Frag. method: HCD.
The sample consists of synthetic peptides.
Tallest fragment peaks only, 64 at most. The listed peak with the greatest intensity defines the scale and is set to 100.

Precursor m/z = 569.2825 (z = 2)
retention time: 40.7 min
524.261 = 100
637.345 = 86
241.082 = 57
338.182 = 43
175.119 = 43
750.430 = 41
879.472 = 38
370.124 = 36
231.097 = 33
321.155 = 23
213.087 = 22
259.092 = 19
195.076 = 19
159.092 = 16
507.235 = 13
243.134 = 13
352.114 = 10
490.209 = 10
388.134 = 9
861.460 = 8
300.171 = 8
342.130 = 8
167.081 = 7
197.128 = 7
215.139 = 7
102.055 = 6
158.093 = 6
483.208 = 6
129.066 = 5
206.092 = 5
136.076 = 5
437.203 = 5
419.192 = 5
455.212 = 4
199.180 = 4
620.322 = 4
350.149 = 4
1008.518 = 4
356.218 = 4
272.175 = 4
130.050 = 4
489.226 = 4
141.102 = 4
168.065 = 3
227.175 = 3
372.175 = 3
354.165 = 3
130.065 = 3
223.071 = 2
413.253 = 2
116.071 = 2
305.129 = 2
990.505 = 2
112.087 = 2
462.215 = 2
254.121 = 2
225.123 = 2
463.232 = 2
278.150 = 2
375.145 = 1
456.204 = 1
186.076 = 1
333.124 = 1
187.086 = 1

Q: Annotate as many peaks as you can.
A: 524.26 -> y3 | 637.35 -> y4 | 241.08 -> b2-18 | 338.18 -> y2 | 175.12 -> y1 | 750.43 -> y5 | 879.47 -> y6 | 370.12 -> b3-18 | 231.10 -> a2 | 321.16 -> y2-17 | 259.09 -> b2 | 159.09 -> W immonium | 507.24 -> y3-17 | 243.13 -> EL internal | 388.13 -> b3 | 861.46 -> y6-18 | 300.17 -> LW internal | 215.14 -> EL-28 internal | 102.06 -> a1 | 158.09 -> y1-17 | 483.21 -> b4-18 | 136.08 -> Y immonium | 199.18 -> LL-28 internal | 620.32 -> y4-17 | 350.15 -> WY internal | 1008.52 -> y7 | 356.22 -> ELL internal | 272.18 -> LW-28 internal | 227.18 -> LL internal | 372.18 -> EEL internal | 354.17 -> EEL-18 internal | 413.25 -> LLW internal | 990.51 -> y7-18 | 112.09 -> R-17 immonium | 225.12 -> EL-18 internal | 463.23 -> LWY internal

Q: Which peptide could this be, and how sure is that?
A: EEELLWYR
Posterior probability: 99%